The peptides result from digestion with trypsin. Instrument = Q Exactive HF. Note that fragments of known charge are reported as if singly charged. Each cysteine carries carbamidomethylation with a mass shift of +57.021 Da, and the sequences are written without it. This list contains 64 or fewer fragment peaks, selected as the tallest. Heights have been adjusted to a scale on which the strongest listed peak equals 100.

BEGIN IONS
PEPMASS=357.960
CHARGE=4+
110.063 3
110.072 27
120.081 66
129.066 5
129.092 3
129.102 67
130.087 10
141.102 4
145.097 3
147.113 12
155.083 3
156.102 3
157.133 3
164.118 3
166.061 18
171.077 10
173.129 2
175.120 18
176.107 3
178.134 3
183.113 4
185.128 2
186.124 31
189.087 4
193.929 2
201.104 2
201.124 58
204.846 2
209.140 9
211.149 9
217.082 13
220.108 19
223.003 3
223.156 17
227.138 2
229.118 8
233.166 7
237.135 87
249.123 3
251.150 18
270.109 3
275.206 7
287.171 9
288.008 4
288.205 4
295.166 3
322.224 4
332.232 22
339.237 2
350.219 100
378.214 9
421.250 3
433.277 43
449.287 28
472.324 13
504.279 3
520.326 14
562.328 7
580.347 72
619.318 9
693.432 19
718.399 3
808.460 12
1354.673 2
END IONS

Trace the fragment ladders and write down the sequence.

The precursor m/z of 357.960 at charge 4+ translates to a neutral mass of 1427.811 Da.

y series, reading in from the C-terminus, initial value water plus a proton (19.018):
y1 147.113: +128.095 = K
y2 275.206: +128.093 = K
y3 332.232: +57.026 = G
y4 433.277: +101.045 = T
y5 580.347: +147.070 = F
y6 693.432: +113.085 = L/I
y7 808.460: +115.028 = D
Last y ion to MH+: 620.36 = a gap (residues unknown)

b ladder, starting at 1.007 for a proton, read from the N-terminus:
b2 237.135: +236.128 = a gap that fits H + V (order open)
b3 350.219: +113.084 = L/I
b4 449.287: +99.068 = V
b5 520.326: +71.039 = A

b 520.326 plus y 808.460 differs from the neutral mass plus two protons by 101.04 = T

What the steps support is [236.128]LVATDLFTGKK; they leave the rest open. L is written for L/I.

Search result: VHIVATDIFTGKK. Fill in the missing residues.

The gap of 236.128 is VH, calculated 236.127.
The whole peptide comes to 1427.814 Da, against 1427.811 measured.

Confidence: firm, 99%
Labelled peaks:
mz,ion
110.07,imm H
120.08,imm F
129.10,y1-H2O+
130.09,y1-NH3+
145.10,y4+++
147.11,y1+
186.12,int GK
189.09,int TD-CO
201.12,int DI-CO
209.14,a2+
217.08,int TD
223.16,int HI-CO
229.12,int DI
237.14,b2+
249.12,int FT
251.15,int HI
275.21,y2+
287.17,int TGK
322.22,a3+
332.23,y3+
350.22,b3+
433.28,y4+
449.29,b4+
520.33,b5+
580.35,y5+
693.43,y6+
808.46,y7+